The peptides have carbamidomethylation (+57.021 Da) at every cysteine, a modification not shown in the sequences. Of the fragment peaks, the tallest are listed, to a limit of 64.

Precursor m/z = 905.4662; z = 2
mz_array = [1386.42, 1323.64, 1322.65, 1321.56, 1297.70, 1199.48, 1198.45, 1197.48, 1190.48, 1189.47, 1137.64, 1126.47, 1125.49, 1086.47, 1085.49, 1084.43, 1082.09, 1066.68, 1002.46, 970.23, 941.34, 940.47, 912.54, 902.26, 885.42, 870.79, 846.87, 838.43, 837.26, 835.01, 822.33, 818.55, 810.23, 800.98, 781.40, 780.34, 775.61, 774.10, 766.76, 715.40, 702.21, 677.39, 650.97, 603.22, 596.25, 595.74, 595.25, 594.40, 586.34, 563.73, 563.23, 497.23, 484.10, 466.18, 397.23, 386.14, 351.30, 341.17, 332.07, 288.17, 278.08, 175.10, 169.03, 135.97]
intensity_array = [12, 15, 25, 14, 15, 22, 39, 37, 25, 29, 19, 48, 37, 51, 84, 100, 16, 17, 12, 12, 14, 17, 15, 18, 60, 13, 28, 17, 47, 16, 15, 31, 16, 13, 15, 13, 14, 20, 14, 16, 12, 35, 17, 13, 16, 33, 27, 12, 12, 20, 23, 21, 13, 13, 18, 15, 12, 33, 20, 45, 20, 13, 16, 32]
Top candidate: QGSLQVLPASENWQPR
ID confidence: very likely, 90%
Mods: none
Elemental formula: C79H124N24O25
Precursor error: +0.5 ppm
Explained intensity: 21%
Residues the ladder does not order: Q1-L4, Q5-V6, P8-N12, W13-P15
Fragment matches: 169.03 (b2-NH3), 175.10 (y1), 386.14 (b4), 497.23 (b5-NH3), 586.34 (y4), 595.25 (b6-H2O), 1084.43 (y9), 1085.49 (y9 iso1), 1197.48 (y10)

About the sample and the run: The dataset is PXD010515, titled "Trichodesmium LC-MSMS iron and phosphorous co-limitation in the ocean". Taxon: Trichodesmium erythraeum IMS101. Recorded for this sample: strain: IMS101. Protein digestion was performed with trypsin. Which instrument? Orbitrap Fusion. The fragment scans are low resolution (about ±0.5 m/z).